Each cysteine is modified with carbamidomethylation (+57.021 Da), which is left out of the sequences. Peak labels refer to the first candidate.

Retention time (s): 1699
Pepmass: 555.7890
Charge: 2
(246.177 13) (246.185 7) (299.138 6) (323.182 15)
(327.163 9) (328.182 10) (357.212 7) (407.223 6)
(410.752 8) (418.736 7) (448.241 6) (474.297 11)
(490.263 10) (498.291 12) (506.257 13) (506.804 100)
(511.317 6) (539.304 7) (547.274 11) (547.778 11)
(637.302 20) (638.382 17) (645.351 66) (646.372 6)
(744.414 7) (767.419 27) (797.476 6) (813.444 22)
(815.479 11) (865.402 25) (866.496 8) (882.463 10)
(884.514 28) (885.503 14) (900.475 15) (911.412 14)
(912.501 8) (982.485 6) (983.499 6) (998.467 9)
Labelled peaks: 246.185: y2+; 327.163: b3-H3PO4+; 357.212: y3-H2O+; 474.297: y4+; 506.804: precursor-H3PO4++; 547.274: precursor-NH3++; 547.778: precursor-NH3++ M+1; 637.302: b5+; 638.382: b6-H3PO4+; 767.419: b7-H3PO4+; 797.476: y7-H2O+; 815.479: y7+; 865.402: b7+; 866.496: b8-H3PO4+; 884.514: y8-H3PO4+; 982.485: y8+
Rank 1: KS(ph)ELVVEVK 99%
Modified residues: phosphorylation on S2; Elemental formula: C46H84N11O18P; Precursor mass error: -8.9 ppm; Share of listed intensity explained: 51%; Bond coverage: 4 of 8; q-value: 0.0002; Organism: Homo sapiens; Measured neutral mass: 1109.563 Da

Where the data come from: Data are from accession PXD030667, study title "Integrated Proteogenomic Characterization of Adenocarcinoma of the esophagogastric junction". The sample was taken from Homo sapiens. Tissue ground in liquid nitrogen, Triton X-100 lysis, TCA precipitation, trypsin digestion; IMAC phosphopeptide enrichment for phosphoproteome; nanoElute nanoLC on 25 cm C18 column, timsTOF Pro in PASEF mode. The sample was digested using trypsin.